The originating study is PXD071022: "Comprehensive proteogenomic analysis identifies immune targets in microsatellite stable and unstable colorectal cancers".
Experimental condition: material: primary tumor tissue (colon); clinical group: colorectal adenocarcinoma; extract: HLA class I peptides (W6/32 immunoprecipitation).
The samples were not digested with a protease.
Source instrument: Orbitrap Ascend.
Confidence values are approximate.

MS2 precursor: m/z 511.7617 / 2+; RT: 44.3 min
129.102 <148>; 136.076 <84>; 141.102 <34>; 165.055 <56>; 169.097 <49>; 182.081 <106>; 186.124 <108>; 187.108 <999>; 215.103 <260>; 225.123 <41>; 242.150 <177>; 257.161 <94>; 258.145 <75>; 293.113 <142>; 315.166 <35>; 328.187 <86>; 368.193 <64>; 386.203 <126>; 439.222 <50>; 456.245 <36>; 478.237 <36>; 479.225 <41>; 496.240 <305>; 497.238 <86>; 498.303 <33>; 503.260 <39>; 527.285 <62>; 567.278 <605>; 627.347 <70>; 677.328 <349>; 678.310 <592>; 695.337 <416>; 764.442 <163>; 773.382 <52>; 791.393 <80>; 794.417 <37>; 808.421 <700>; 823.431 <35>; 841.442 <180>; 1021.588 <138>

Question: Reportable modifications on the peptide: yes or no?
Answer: No reportable modification.

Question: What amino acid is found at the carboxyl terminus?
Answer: Residue: tyrosine (Y).

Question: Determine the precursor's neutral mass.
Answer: Computed: 1021.509 Da. Method: (m/z − 1.00728) × 2.

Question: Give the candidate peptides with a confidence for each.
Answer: DVIQAGKEY (confidence 0.99)

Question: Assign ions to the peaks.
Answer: 136.076 -> immonium Y | 182.081 -> y1 | 186.124 -> internal GK | 187.108 -> a2 | 215.103 -> b2 | 242.150 -> internal IQ | 257.161 -> internal AGK | 258.145 -> internal KE | 293.113 -> y2-H2O | 315.166 -> internal GKE | 328.187 -> b3 | 386.203 -> internal AGKE | 439.222 -> y3 | 456.245 -> b4 | 496.240 -> y4 | 527.285 -> b5 | 567.278 -> y5 | 677.328 -> y6-H2O | 678.310 -> y6-NH3 | 695.337 -> y6 | 791.393 -> y7-NH3 | 808.421 -> y7 | 823.431 -> b8-H2O | 841.442 -> b8